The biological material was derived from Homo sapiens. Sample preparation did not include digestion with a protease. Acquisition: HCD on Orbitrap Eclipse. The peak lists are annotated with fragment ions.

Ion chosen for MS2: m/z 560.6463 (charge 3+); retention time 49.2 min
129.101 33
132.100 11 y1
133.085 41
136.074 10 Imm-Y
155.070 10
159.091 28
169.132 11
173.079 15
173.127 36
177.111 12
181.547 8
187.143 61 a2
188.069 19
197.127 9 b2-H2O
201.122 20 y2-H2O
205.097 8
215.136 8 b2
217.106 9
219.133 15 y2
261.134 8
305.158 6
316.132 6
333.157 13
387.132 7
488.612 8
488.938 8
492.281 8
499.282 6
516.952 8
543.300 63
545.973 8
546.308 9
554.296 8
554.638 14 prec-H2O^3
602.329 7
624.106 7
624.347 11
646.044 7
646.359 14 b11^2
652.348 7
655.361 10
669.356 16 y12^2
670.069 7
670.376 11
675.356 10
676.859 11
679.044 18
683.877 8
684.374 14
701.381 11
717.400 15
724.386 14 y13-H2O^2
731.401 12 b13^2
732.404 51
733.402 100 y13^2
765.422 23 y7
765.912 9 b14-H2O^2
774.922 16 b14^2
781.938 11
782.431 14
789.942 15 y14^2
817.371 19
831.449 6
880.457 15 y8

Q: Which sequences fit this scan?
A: TLKRLGMDGYRGISL (prob. 99%)

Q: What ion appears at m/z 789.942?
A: m/z: 789.942 | Ion: y14^2 | Description: the last 14 residues (LKRLGMDGYRGISL), charge 2+

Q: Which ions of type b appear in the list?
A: b2, b11, b13 and b14.

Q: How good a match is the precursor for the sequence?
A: From the calculated m/z, 560.6469, an error of -1.1 ppm follows.